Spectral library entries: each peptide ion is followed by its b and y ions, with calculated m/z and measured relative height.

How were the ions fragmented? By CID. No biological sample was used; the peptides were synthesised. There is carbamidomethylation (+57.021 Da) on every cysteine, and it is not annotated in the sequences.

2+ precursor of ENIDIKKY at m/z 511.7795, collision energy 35
310.176 | 589 [y2]
357.177 | 100 [b3]
390.237 | 190 [y6++]
421.243 | 769 [b7++]
438.271 | 719 [y3]
447.258 | 380 [y7++]
472.204 | 140 [b4]
551.355 | 999 [y4]
585.288 | 130 [b5]
666.382 | 909 [y5]
713.383 | 50 [b6]
779.466 | 340 [y6]
841.478 | 609 [b7]
893.509 | 10 [y7]

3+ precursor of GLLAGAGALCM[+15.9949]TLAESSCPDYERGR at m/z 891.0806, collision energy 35
284.197 | 30 [b3]
340.677 | 20 [y5++]
355.234 | 30 [b4]
412.255 | 20 [b5]
446.717 | 40 [y7++]
483.293 | 70 [b6]
526.733 | 20 [y8++]
540.314 | 30 [b7]
570.249 | 20 [y9++]
611.351 | 40 [b8]
613.765 | 30 [y10++]
678.286 | 40 [y11++]
680.347 | 30 [y5]
713.804 | 80 [y12++]
724.435 | 60 [b9]
770.346 | 40 [y13++]
820.870 | 40 [y14++]
974.403 | 430 [y16++]
1031.501 | 450 [b11]
1052.458 | 20 [y8]
1066.464 | 260 [y18++]
1094.975 | 999 [y19++]
1130.493 | 280 [y20++]
1132.549 | 10 [b12]
1159.004 | 939 [y21++]
1194.522 | 340 [y22++]
1220.551 | 20 [b23++]
1251.065 | 40 [y23++]

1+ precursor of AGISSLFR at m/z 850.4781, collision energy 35
242.150 | 48 [b3]
322.187 | 387 [y2]
329.182 | 290 [b4]
416.214 | 774 [b5]
435.271 | 870 [y3]
522.303 | 886 [y4]
529.298 | 790 [b6]
609.336 | 999 [y5]
676.366 | 806 [b7]
722.420 | 725 [y6]
779.441 | 596 [y7]

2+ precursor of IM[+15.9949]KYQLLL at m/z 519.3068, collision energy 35
245.186 | 130 [y2]
261.127 | 100 [b2]
358.270 | 20 [y3]
389.222 | 50 [b3]
397.217 | 250 [b6++]
453.760 | 999 [b7++]
462.765 | 100 [y7++]
486.329 | 30 [y4]
552.285 | 30 [b4]
649.392 | 30 [y5]
680.344 | 120 [b5]
777.487 | 330 [y6]
793.428 | 370 [b6]
906.512 | 100 [b7]
924.522 | 100 [y7]

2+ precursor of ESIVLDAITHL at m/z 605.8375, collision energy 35
217.082 | 20 [b2]
269.161 | 90 [y2]
330.166 | 70 [b3]
370.208 | 210 [y3]
391.724 | 10 [y7++]
429.234 | 140 [b4]
441.258 | 50 [y8++]
483.293 | 340 [y4]
497.800 | 50 [y9++]
540.290 | 769 [b10++]
541.316 | 80 [y10++]
542.318 | 140 [b5]
554.330 | 340 [y5]
657.345 | 50 [b6]
669.357 | 849 [y6]
728.383 | 80 [b7]
782.441 | 999 [y7]
841.467 | 60 [b8]
881.509 | 390 [y8]
942.514 | 50 [b9]
994.593 | 80 [y9]
1079.573 | 80 [b10]

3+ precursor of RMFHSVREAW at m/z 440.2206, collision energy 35
205.097 | 214 [y1]
286.642 | 642 [b4++]
330.677 | 357 [y5++]
374.193 | 71 [y6++]
522.264 | 285 [b8++]
557.782 | 999 [b9++]
561.278 | 214 [y4]
572.276 | 143 [b4]
660.346 | 285 [y5]
747.378 | 642 [y6]

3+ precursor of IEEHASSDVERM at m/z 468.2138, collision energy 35
150.058 | 40 [y1]
243.134 | 180 [b2]
255.121 | 30 [b4++]
267.639 | 160 [y4++]
290.640 | 80 [b5++]
306.159 | 90 [y2]
325.152 | 80 [y5++]
334.156 | 80 [b6++]
368.668 | 130 [y6++]
377.672 | 50 [b7++]
412.184 | 60 [y7++]
435.185 | 20 [b8++]
435.202 | 999 [y3]
447.703 | 80 [y8++]
484.720 | 70 [b9++]
509.235 | 100 [b4]
516.232 | 60 [y9++]
534.270 | 420 [y4]
549.241 | 20 [b10++]
580.273 | 619 [b5]
627.291 | 260 [b11++]
645.275 | 689 [y11++]
649.297 | 200 [y5]
667.305 | 60 [b6]
736.329 | 210 [y6]
754.337 | 50 [b7]
823.361 | 100 [y7]
869.364 | 220 [b8]
894.399 | 60 [y8]

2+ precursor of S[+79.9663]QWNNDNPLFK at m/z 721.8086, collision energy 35
294.181 | 270 [y2]
296.064 | 90 [b2]
367.198 | 50 [y6++]
407.265 | 50 [y3]
424.219 | 10 [y7++]
481.241 | 40 [y8++]
482.144 | 280 [b3]
504.318 | 999 [y4]
574.280 | 579 [y9++]
596.186 | 160 [b4]
618.361 | 460 [y5]
638.309 | 40 [y10++]
710.229 | 180 [b5]
733.388 | 280 [y6]
825.256 | 140 [b6]
847.431 | 420 [y7]
939.299 | 160 [b7]
961.474 | 809 [y8]
1147.553 | 420 [y9]
1149.436 | 90 [b9]
1296.505 | 140 [b10]

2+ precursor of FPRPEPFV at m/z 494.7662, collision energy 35
245.128 | 130 [b2]
265.155 | 80 [y2]
314.166 | 10 [b5++]
362.207 | 999 [y3]
401.230 | 110 [b3]
421.232 | 100 [y7++]
436.227 | 779 [b7++]
588.303 | 80 [y5]
627.325 | 639 [b5]
724.378 | 250 [b6]
744.404 | 60 [y6]
841.457 | 40 [y7]
871.446 | 470 [b7]

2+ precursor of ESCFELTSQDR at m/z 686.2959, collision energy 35
290.146 | 150 [y2]
360.188 | 20 [y6++]
377.113 | 50 [b3]
418.204 | 150 [y3]
498.243 | 10 [y8++]
505.237 | 909 [y4]
524.181 | 40 [b4]
578.259 | 250 [y9++]
606.284 | 999 [y5]
621.775 | 50 [y10++]
653.224 | 120 [b5]
719.368 | 629 [y6]
766.308 | 170 [b6]
848.411 | 390 [y7]
867.355 | 140 [b7]
954.387 | 20 [b8]
995.479 | 240 [y8]
1082.446 | 60 [b9]
1155.510 | 40 [y9]
1197.473 | 40 [b10]

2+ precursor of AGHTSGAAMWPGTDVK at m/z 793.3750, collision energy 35
246.181 | 23 [y2]
266.125 | 11 [b3]
367.172 | 46 [b4]
392.674 | 11 [b9++]
454.204 | 23 [b5]
462.256 | 23 [y4]
502.747 | 11 [y9++]
511.226 | 23 [b6]
519.277 | 23 [y5]
534.240 | 34 [b11++]
562.751 | 11 [b12++]
582.263 | 69 [b7]
610.292 | 11 [y12++]
613.275 | 23 [b13++]
616.330 | 448 [y6]
653.300 | 126 [b8]
660.816 | 57 [y13++]
670.788 | 34 [b14++]
720.322 | 161 [b15++]
729.346 | 287 [y14++]
757.856 | 92 [y15++]
784.341 | 999 [b9]
802.409 | 149 [y7]
933.450 | 115 [y8]
970.420 | 402 [b10]
1004.487 | 103 [y9]
1067.473 | 23 [b11]
1075.524 | 46 [y10]
1132.546 | 92 [y11]
1219.578 | 126 [y12]
1225.542 | 34 [b13]
1320.625 | 69 [y13]
1340.569 | 69 [b14]
1439.637 | 46 [b15]

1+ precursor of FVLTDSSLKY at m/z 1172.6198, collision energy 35
360.228 | 89 [b3]
423.260 | 89 [y3]
461.276 | 107 [b4]
510.292 | 196 [y4]
576.303 | 321 [b5]
597.324 | 999 [y5]
663.335 | 214 [b6]
712.351 | 392 [y6]
750.367 | 589 [b7]
813.399 | 571 [y7]
863.451 | 999 [b8]
926.483 | 714 [y8]
991.546 | 482 [b9]
1025.551 | 54 [y9]

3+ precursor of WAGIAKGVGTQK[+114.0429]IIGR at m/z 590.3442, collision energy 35
175.119 | 10 [y1]
229.658 | 80 [y4++]
232.140 | 120 [y2]
258.124 | 130 [b2]
315.145 | 60 [b3]
345.224 | 140 [y3]
350.727 | 40 [y5++]
414.756 | 30 [y6++]
428.229 | 50 [b4]
458.309 | 210 [y4]
465.280 | 50 [y7++]
471.264 | 30 [b10++]
493.791 | 50 [y8++]
499.266 | 60 [b5]
535.293 | 30 [b11++]
543.325 | 10 [y9++]
571.836 | 130 [y10++]
627.361 | 20 [b6]
635.883 | 70 [y11++]
656.362 | 120 [b12++]
671.402 | 410 [y12++]
684.383 | 30 [b7]
700.446 | 140 [y5]
712.904 | 70 [b13++]
727.944 | 60 [y13++]
756.454 | 999 [y14++]
769.446 | 150 [b14++]
783.451 | 120 [b8]
791.973 | 220 [y15++]
797.957 | 80 [b15++]
828.505 | 40 [y6]
840.473 | 20 [b9]
941.520 | 20 [b10]
986.574 | 20 [y8]
1069.579 | 20 [b11]
1142.664 | 20 [y10]

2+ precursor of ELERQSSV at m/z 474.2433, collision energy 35
205.118 | 999 [y2]
243.134 | 131 [b2]
292.150 | 263 [y3]
353.180 | 26 [y6++]
372.177 | 105 [b3]
409.722 | 53 [y7++]
415.704 | 736 [b7++]
420.209 | 184 [y4]
528.278 | 79 [b4]
576.310 | 394 [y5]
656.336 | 105 [b5]
705.353 | 342 [y6]
743.368 | 263 [b6]
830.400 | 158 [b7]